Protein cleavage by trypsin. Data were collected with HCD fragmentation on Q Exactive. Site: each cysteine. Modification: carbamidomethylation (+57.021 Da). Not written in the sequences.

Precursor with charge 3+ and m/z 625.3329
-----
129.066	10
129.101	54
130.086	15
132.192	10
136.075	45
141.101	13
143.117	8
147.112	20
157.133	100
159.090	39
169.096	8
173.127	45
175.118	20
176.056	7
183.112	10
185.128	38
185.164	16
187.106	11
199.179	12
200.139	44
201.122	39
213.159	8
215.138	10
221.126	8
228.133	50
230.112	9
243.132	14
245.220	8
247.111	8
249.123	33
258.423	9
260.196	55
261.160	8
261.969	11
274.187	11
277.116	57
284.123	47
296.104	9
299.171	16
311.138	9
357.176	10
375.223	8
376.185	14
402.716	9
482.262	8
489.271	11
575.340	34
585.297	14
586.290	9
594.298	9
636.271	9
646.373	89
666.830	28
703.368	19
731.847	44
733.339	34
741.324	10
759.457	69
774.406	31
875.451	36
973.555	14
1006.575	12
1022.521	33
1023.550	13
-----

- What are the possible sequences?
  FEVLDEPADVIASIDLK
Match confidence: confident, 99%

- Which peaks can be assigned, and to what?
  129.101 y1-H2O, 130.086 y1-NH3, 147.112 y1, 249.123 a2, 260.196 y2, 277.116 b2, 284.123 int(PAD), 375.223 y3, 376.185 b3, 489.271 b4, 575.340 y5, 586.290 b5-H2O, 646.373 y6, 733.339 b6, 759.457 y7, 973.555 y9

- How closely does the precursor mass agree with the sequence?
  The deviation from the calculated m/z of 625.3313 is +2.6 ppm.

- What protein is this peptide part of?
  Chitin-binding type-4 domain-containing protein (TRIADDRAFT_58259, B3S1A9, Trichoplax adhaerens), residues 510 to 526.